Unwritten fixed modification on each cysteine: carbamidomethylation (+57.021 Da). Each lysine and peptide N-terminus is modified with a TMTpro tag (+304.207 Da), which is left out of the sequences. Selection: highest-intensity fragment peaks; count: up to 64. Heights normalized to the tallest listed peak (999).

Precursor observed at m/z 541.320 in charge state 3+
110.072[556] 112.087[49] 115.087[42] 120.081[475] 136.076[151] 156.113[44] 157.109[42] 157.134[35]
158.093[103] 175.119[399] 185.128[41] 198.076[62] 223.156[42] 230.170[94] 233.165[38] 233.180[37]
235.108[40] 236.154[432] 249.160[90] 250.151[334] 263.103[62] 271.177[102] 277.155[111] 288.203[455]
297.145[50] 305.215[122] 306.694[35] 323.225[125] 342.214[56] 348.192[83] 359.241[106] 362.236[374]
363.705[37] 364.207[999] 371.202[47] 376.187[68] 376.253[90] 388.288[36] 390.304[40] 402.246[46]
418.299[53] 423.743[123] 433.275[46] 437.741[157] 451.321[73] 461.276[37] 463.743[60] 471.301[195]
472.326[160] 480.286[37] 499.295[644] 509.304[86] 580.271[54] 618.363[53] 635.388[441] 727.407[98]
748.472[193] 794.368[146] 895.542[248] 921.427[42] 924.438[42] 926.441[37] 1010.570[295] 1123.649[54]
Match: GHIDFIYLALR
Estimated confidence: 0.99
Modifications: only the fixed ones
Chemical formula: C71[13C]7H121N17[15N]2O18
Cleavages seen: 10 of 10
Protein match: Evolutionarily conserved signaling intermediate in Toll pathway, mitochondrial (ECSIT, Q9BQ95)
Residues: 105-115
Protein's organism: Homo sapiens
Neutral mass: 1620.938 Da
Residues whose order the peaks leave open: none
Fragment annotation:
110.072: imm(H)
112.087: imm(R-NH3)
120.081: imm(F)
136.076: imm(Y)
157.109: y1-H2O
157.134: internal LA-CO
158.093: y1-NH3
175.119: y1
185.128: internal LA
235.108: internal DF-CO
249.160: internal IY-CO
250.151: b2^2
263.103: internal DF
271.177: y2-NH3
277.155: internal IY
288.203: y2
305.215: whole tag
306.694: b3^2
342.214: y3-NH3
348.192: internal YLA
359.241: y3
362.236: b1
364.207: b4^2
376.187: internal IDF
437.741: b5^2
461.276: internal IYLA
471.301: a2
472.326: y4
499.295: b2
618.363: y5-NH3
635.388: y5
727.407: b4
748.472: y6
895.542: y7
1010.570: y8
1123.649: y9

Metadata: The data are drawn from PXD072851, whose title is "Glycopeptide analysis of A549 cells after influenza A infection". Sample conditions: organism: Homo sapiens; influenza A virus; strain: A549; material: cells; fraction: F14. Peptides were produced with trypsin as the protease. Method used for fragmentation: HCD.